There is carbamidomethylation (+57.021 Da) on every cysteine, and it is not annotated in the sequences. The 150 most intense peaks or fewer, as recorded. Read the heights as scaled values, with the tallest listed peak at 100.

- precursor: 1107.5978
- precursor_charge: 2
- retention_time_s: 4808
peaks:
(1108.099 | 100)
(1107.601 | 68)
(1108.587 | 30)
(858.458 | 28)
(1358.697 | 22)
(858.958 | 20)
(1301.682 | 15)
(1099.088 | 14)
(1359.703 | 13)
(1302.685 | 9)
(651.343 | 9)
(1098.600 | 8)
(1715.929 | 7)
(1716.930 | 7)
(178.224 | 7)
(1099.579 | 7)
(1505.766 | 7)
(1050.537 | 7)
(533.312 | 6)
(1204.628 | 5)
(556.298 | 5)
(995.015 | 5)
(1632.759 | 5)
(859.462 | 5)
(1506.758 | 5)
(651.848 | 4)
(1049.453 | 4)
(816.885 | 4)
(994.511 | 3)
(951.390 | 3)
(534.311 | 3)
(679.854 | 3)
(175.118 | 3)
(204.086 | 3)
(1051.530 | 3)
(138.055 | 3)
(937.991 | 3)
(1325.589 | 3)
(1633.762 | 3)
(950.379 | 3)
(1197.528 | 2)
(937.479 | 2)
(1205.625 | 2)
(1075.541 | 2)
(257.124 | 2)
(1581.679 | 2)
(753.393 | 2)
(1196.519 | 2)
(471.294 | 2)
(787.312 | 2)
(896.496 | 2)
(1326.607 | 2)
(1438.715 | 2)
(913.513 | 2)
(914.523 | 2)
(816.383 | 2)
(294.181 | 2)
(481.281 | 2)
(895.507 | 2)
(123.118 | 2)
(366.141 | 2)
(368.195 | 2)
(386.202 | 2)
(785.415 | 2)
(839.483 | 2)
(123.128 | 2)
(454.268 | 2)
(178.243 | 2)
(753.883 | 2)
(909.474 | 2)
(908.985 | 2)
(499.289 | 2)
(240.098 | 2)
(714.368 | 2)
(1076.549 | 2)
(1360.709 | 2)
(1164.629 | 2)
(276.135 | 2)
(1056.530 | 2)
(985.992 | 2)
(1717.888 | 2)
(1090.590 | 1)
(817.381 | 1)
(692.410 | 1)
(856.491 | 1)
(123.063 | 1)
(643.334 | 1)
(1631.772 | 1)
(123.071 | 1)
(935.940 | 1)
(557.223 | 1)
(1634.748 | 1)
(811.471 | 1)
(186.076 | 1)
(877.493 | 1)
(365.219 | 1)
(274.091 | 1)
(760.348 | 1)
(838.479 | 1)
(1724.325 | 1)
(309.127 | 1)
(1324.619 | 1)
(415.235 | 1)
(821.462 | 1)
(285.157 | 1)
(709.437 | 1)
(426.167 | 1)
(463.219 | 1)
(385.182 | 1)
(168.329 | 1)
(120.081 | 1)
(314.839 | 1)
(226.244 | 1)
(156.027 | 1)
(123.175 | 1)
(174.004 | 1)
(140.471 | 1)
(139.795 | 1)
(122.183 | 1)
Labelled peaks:
y1 +R: 175.118
y4 +PFH: 556.298
y5 +S: 643.334
y6 +A: 714.368
y7 +A: 785.415
y10 +PPA: 1050.537
y12 +PG: 1204.628
y13 +P: 1301.682
y13²⁺: 651.343
y14 +G: 1358.697
y14²⁺: 679.854
y15 +F: 1505.766
y15²⁺: 753.393
y17 +PL: 1715.929
y17²⁺: 858.458
y18²⁺ +T: 908.985
y19²⁺ +G: 937.479
y20²⁺ +N: 994.511
b5: 499.289
b7 +PL: 709.437
b8 +F: 856.491
b9 +G: 913.513
b12 +PPG: 1164.629
y20-NH3²⁺: 985.992
b5-H2O: 481.281
b7-NH3: 692.410
b8-H2O: 838.479
b8-NH3: 839.483
b9-H2O: 895.507
b9-NH3: 896.496
b11-NH3: 1090.590
a5: 471.294
prec-H2O²⁺: 1098.600
prec-NH3²⁺: 1099.088
prec²⁺: 1107.601
internal LNG: 285.157
internal LNGT: 386.202
internal PLFG: 415.235
F immonium: 120.081
y13²⁺ iso1: 651.848
y17²⁺ iso1: 858.958
y17²⁺ iso2: 859.462
b9 iso1: 914.523
y20²⁺ iso1: 995.015
prec²⁺ iso1: 1108.099
y12 iso1: 1205.625
y13 iso1: 1302.685
y14 iso1: 1359.703
y14 iso2: 1360.709
y15 iso1: 1506.758
y17 iso1: 1716.930
Match: LLNGTPLFGPPGPPAAASPFHR
ID confidence: very high
Chemical formula: C104H156N28O26 | Error: +2.9 ppm | Bonds covered: 14 of 21 | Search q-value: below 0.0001 | Source protein: Inter-alpha-trypsin inhibitor heavy chain H4 (ITIH4, Q3T052) | Position in protein: 644-665 | Protein's organism: Bos taurus | Order not fixed by the main ion series: P6-L7, P11-G12, P13-A15, P19-H21

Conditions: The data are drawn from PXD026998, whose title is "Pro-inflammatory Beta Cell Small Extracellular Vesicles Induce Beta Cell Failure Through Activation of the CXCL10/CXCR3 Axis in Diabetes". The sample was sourced from Mus musculus. Conditions of this sample: strain: MIN6; material: small extracellular vesicles from beta cells; treatment: pro-inflammatory cytokines. The digest was prepared with trypsin. How were the spectra acquired? On Orbitrap Fusion Lumos, using HCD.